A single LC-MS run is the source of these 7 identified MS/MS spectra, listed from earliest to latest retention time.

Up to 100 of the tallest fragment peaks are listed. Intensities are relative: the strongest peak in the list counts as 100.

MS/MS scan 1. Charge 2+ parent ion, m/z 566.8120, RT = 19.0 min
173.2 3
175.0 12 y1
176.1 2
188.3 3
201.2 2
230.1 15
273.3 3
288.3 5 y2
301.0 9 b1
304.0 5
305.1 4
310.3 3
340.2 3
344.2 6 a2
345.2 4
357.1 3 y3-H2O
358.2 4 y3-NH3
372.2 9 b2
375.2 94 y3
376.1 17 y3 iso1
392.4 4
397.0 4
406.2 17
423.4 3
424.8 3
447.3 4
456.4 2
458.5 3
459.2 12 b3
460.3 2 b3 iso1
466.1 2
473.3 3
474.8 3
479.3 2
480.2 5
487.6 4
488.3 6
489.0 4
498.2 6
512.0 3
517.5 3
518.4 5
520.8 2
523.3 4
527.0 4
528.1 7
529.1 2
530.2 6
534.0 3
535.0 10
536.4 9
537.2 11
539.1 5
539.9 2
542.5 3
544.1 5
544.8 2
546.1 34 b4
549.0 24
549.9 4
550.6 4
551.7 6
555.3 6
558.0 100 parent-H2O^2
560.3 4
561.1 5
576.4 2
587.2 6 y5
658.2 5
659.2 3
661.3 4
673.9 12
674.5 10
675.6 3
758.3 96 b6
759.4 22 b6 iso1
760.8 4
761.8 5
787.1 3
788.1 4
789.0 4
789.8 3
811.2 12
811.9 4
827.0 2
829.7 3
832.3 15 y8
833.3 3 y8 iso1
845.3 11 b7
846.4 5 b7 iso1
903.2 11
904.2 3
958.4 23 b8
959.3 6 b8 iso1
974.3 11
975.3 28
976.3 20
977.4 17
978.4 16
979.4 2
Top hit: (tmt)-AASSPDSLR (prob. 0.99)
Calculated mass: 1131.6087 Da; Share of listed intensity explained: 52%; Source protein: Plexin-A3 (Plxna3, P70208); Precursor neutral mass: 1131.609 Da

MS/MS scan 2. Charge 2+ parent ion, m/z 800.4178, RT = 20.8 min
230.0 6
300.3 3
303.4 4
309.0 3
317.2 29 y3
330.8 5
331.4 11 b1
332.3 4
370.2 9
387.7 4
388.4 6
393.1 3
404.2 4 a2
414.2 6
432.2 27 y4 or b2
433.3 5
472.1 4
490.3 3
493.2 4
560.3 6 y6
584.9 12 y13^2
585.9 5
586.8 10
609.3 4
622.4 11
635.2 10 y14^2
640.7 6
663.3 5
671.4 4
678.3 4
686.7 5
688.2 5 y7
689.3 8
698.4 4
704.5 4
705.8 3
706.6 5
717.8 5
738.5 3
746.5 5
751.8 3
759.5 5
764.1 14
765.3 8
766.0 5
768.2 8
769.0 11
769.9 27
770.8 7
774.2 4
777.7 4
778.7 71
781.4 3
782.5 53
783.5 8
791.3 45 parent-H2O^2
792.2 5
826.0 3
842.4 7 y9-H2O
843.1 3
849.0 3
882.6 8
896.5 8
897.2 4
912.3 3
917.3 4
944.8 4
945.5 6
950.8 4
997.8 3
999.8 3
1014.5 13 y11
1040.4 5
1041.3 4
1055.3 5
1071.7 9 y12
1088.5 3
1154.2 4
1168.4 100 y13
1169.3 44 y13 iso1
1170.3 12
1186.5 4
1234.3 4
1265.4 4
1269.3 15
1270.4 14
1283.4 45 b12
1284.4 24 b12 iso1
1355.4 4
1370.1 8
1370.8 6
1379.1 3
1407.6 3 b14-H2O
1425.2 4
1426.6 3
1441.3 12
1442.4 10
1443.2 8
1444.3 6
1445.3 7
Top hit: (tmt)-TTPGPGTAQAGDAAR (prob. 0.99)
Calculated mass: 1598.8215 Da; Share of listed intensity explained: 40%; Source protein: Synaptogyrin-3 (Syngr3, Q8R191); Precursor neutral mass: 1598.821 Da

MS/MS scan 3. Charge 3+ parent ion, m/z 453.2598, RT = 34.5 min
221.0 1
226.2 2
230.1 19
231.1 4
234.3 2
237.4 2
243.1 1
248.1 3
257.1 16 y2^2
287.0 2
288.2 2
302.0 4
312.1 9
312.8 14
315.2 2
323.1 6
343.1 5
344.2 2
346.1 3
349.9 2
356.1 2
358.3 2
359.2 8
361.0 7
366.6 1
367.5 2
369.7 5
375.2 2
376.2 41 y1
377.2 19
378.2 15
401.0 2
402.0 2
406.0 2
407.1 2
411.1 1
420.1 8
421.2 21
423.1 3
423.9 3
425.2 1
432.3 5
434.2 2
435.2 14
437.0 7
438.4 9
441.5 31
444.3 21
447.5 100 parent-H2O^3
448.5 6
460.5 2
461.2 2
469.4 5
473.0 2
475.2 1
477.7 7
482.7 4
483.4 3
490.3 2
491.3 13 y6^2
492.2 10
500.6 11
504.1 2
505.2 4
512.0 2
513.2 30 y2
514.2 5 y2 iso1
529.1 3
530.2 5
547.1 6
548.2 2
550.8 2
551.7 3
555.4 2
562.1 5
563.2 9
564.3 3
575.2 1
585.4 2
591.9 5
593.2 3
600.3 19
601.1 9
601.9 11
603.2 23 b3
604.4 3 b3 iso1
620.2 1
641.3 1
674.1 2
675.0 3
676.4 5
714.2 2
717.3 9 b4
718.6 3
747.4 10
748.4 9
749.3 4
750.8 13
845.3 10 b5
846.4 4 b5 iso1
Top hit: (tmt)-FPENQHK(tmt) (prob. 0.90)
Calculated mass: 1356.7556 Da; Share of listed intensity explained: 34%; Precursor neutral mass: 1356.758 Da

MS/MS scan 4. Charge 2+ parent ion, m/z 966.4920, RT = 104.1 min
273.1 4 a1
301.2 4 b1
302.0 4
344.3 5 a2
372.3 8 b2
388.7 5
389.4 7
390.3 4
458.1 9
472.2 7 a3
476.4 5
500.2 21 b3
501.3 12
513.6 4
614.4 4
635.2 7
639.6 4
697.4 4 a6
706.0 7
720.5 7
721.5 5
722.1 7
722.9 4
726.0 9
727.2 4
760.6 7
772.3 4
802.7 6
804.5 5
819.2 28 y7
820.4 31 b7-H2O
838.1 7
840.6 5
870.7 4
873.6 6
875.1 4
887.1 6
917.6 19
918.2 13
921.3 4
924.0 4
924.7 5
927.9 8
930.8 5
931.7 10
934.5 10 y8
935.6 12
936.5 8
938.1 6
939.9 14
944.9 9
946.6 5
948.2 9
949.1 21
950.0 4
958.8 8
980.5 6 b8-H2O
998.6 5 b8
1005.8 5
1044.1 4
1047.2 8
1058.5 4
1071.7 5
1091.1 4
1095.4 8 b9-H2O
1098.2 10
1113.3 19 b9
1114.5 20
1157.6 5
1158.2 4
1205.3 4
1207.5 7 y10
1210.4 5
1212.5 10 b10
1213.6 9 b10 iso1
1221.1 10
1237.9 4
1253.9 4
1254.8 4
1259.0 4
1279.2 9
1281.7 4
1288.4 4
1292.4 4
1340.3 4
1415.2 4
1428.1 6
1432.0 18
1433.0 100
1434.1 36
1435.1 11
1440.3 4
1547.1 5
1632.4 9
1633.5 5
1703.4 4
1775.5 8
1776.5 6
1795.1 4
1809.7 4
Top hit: (tmt)-AAQPGALC(cam)DVSEELSR (prob. 0.95)
Calculated mass: 1930.9621 Da; Share of listed intensity explained: 22%; Source protein: Alpha-taxilin (Txlna, Q6PAM1); Precursor neutral mass: 1930.969 Da

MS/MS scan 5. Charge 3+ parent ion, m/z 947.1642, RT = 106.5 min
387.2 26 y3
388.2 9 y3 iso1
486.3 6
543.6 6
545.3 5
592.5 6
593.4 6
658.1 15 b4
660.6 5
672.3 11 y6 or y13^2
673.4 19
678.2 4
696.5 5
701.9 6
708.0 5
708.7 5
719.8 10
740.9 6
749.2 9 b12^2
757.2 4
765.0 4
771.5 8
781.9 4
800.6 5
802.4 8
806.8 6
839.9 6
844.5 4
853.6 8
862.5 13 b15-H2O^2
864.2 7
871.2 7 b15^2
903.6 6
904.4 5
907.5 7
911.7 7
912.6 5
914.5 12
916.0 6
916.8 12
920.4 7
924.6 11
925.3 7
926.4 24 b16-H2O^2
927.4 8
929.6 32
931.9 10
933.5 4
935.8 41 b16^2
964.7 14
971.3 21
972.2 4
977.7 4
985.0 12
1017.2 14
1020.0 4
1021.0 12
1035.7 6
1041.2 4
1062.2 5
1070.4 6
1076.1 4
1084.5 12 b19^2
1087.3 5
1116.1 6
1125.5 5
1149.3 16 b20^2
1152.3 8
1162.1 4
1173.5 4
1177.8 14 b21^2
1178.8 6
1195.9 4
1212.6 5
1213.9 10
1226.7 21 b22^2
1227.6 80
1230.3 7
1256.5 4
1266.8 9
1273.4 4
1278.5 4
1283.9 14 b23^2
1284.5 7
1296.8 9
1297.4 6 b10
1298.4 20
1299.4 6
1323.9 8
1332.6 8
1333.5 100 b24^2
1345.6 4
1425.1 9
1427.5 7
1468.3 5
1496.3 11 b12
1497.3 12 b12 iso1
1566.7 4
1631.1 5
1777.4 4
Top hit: (tmt)-AQTQPDDQAIQAGSTQGLQEGVLVR (prob. 0.90)
Calculated mass: 2838.4675 Da; Share of listed intensity explained: 35%; Source protein: A-kinase anchor protein 5 (Akap5, D3YVF0); Precursor neutral mass: 2838.471 Da

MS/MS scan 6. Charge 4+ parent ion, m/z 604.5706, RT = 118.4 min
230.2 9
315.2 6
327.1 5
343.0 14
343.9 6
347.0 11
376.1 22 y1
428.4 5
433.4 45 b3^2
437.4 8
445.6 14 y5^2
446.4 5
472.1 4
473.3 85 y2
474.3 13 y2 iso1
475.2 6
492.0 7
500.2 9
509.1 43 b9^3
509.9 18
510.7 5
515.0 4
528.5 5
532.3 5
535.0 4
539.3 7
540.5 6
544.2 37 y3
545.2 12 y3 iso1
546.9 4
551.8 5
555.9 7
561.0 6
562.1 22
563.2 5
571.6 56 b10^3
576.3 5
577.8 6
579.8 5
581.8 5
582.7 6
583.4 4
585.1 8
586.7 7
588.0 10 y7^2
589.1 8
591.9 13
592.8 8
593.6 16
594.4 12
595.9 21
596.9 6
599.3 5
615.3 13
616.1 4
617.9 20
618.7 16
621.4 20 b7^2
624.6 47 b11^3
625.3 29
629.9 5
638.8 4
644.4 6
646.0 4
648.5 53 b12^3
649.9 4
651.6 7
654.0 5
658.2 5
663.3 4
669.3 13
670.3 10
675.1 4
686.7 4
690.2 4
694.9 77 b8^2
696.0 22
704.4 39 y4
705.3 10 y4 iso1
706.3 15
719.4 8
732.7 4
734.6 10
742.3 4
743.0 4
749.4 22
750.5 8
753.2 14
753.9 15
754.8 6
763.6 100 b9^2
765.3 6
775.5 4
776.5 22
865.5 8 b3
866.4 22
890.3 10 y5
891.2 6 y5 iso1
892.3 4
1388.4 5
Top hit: (tmt)-K(tmt)YDSTGMFHWC(cam)APK(tmt) (prob. 0.99)
Calculated mass: 2414.2484 Da; Share of listed intensity explained: 51%; Precursor neutral mass: 2414.253 Da

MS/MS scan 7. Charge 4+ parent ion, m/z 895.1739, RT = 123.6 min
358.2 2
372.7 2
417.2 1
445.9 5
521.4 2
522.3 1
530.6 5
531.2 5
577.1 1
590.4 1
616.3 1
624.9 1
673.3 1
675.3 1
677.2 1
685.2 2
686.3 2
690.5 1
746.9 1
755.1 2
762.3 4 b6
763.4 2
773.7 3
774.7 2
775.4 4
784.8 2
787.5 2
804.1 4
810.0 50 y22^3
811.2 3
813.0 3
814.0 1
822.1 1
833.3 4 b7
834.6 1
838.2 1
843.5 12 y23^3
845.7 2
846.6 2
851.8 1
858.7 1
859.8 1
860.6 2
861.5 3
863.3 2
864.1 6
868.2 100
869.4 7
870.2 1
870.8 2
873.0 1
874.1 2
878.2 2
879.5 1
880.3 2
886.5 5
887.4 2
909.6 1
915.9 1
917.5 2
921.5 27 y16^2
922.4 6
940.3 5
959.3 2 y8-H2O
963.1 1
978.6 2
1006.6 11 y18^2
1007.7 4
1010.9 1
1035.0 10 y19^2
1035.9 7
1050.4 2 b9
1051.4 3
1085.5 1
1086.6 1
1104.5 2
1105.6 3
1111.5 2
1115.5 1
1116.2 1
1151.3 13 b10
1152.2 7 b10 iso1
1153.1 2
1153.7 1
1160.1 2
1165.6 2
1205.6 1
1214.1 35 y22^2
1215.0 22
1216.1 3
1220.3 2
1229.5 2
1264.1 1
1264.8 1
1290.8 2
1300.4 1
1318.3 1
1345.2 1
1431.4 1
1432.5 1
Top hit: (tmt)-ASSDTAAGC(cam)TPC(cam)TGGLPANIQLDIDGDRETER (prob. 0.90)
Calculated mass: 3576.6623 Da; Share of listed intensity explained: 36%; Source protein: Ras GTPase-activating protein 3 (Rasa3, Q60790); Precursor neutral mass: 3576.666 Da

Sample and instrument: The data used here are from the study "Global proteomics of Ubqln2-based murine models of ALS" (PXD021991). Species in the dataset: Homo sapiens and Mus musculus. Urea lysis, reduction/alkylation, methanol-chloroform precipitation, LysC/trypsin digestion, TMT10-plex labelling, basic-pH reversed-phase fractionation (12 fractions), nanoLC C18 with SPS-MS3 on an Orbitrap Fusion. Experimental condition: material: hippocampus; tmt channels: Ubqln2 knockout and wild type littermates mixed; method: TMT10-plex SPS-MS3, Orbitrap Fusion; fraction: 8. Protease used: trypsin. The experiment used CID for fragmentation. Expect fragment mass errors of up to 0.5 m/z.